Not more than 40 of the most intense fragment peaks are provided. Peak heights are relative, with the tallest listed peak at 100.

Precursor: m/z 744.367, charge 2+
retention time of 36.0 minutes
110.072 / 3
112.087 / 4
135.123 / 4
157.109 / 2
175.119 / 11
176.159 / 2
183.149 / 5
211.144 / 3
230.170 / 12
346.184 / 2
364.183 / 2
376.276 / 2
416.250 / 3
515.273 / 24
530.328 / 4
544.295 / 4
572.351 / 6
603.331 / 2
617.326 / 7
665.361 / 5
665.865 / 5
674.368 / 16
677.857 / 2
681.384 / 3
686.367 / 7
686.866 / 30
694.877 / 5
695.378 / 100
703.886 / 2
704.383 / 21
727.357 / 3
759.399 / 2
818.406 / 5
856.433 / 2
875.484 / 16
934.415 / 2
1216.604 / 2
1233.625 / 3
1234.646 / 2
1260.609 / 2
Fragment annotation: 110.072: Imm-H, 112.087: Imm-R-NH3, 157.109: y1-H2O, 175.119: y1, 230.170: intact tag, 416.250: b1, 515.273: y4, 572.351: b2, 695.378: p-H3PO4^2, 818.406: y7-H3PO4, 875.484: b5-H3PO4
Peptide call: (tmt)-WRPHS(ph)PGWR, 0.99
Mods: a TMT 6/10/11-plex tag on the N-terminus and phosphorylation on S5
Formula: C63[13C]4H96N20[15N]O16P
Monoisotopic mass: 1486.7186 Da
Bond coverage: 4 of 8
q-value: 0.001

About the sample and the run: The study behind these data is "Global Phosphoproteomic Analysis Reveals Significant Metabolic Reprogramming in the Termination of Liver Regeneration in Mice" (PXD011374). The sample was taken from Mus musculus. Sample details: material: liver; extract: phosphopeptides (IMAC enrichment). Enzyme used for proteolysis: trypsin. Note that the data were acquired on Q Exactive Plus with HCD fragmentation.